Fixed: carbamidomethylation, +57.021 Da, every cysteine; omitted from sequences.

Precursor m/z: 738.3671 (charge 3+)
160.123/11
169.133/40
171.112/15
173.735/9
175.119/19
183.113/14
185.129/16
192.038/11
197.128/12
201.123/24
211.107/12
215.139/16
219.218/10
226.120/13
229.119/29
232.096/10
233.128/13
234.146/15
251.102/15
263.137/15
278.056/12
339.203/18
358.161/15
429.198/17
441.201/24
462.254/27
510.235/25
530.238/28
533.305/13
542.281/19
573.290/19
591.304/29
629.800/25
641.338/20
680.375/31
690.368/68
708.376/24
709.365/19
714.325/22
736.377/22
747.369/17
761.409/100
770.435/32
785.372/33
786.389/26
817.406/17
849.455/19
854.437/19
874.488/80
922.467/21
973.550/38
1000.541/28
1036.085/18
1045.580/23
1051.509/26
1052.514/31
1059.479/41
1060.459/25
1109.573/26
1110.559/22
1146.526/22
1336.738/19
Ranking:
1) EVGGQGADYLSYVLAVEEVSK - 0.90
Modifications: none; Calculated monoisotopic mass: 2212.0899 Da; Cleavages seen: 9 of 20; Source protein: Acyl-CoA dehydrogenase, C-terminal domain protein (ANACAC_03497, B0MIP2); Taxon: Anaerostipes caccae; Precursor neutral mass: 2212.079 Da
Labelled peaks:
a(2): 201.123
b(2)-H2O: 211.107
b(2): 229.119
y(2): 234.146
int(VEE): 358.161
int(AVEE): 429.198
y(4): 462.254
b(6)-H2O: 510.235
y(5)-H2O: 573.290
y(5): 591.304
y(6): 690.368
y(7): 761.409
y(8): 874.488
y(9): 973.550
b(11)-H2O: 1059.479
b(11)-NH3: 1060.459
y(12): 1336.738

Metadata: Species listed for the study: Anaerostipes caccae and Pseudoramibacter alactolyticus. Conditions of this sample: material: cells; time: mid-exponential phase. The peptides come from proteins digested with trypsin. Mass spectrometer: Q Exactive. Fragmentation method: HCD.